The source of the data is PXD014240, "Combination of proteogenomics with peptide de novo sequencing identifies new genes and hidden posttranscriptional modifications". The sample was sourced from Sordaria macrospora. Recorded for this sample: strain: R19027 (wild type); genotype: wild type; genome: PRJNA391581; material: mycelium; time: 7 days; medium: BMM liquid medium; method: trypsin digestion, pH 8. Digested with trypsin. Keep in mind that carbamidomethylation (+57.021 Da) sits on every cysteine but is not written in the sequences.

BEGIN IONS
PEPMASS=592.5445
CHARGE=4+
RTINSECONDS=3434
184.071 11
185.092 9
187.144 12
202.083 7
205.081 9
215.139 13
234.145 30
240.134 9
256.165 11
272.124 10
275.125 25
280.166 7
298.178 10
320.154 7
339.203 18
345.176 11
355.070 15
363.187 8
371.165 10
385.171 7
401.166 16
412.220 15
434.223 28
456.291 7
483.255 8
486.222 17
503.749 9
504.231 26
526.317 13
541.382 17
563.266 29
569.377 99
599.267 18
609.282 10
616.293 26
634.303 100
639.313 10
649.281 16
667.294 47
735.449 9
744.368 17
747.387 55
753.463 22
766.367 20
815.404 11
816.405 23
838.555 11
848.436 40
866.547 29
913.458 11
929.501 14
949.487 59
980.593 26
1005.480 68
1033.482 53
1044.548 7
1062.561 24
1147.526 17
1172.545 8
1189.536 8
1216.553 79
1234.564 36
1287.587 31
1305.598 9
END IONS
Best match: HHQTYVN(-nh3)GLNSALTTIAEAESK - possible, 60%; alternatively HHQTYVNGLN(-nh3)SALTTIAEAESK - unlikely, 10%
Matched peaks (first sequence):
* 234.145 = y2
* 363.187 = y3
* 434.223 = y4
* 563.266 = y5
* 634.303 = y6
* 747.387 = y7
* 848.436 = y8
* 949.487 = y9
* 1062.561 = y10
* 275.125 = b2
* 504.231 = b4
* 667.294 = b5
* 766.367 = b6
* 1033.482 = b9
* 1147.526 = b10
* 1234.564 = b11
* 1305.598 = b12
* 345.176 = y3-H2O
* 616.293 = y6-H2O
* 1044.548 = y10-H2O
* 385.171 = b3-H2O
* 486.222 = b4-H2O
* 649.281 = b5-H2O
* 1216.553 = b11-H2O
* 1287.587 = b12-H2O
* 184.071 = internal-NS-H2O
* 187.144 = internal-LT-CO
* 202.083 = internal-NS
* 215.139 = internal-LT
* 272.124 = internal-AEA
* 401.166 = internal-AEAE